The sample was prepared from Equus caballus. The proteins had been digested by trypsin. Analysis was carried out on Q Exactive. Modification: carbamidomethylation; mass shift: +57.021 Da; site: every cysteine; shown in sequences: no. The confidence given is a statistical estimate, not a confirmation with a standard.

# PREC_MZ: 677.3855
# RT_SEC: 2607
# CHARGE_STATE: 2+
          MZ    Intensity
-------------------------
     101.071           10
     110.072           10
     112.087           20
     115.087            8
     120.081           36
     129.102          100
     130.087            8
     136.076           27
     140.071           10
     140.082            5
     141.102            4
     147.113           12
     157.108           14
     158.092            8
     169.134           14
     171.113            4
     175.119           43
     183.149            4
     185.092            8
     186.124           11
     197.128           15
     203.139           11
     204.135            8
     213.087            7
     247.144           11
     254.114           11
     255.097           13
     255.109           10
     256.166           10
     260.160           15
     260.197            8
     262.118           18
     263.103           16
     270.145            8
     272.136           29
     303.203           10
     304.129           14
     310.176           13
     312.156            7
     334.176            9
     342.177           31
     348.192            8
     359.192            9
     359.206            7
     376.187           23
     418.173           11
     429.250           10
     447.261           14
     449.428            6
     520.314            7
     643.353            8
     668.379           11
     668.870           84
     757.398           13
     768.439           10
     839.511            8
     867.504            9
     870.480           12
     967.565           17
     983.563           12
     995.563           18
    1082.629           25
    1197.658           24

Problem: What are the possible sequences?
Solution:
  RDVLLNGVQPSR - confident

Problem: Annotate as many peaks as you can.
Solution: 101.071 -> Q immonium, 112.087 -> R-NH3 immonium, 157.108 -> y1-H2O, 158.092 -> y1-NH3, 175.119 -> y1, 255.109 -> b2-NH3, 272.136 -> b2, 342.177 -> y3-NH3, 359.206 -> y3, 643.353 -> y6, 668.379 -> prec-H2O^2, 668.870 -> prec-NH3^2, 757.398 -> y7, 768.439 -> b7, 839.511 -> a8, 867.504 -> b8, 870.480 -> y8, 967.565 -> a9, 983.563 -> y9, 995.563 -> b9, 1082.629 -> y10, 1197.658 -> y11

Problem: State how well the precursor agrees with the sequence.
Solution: By calculation the m/z is 677.3835, which means an error of +3.0 ppm.

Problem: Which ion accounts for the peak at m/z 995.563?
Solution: m/z 995.563, ion b9, the first 9 residues (RDVLLNGVQ), charge 1+.

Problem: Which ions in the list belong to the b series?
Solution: b2, b7, b8 and b9.

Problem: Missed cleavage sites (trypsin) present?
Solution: Missed after R1; count 1.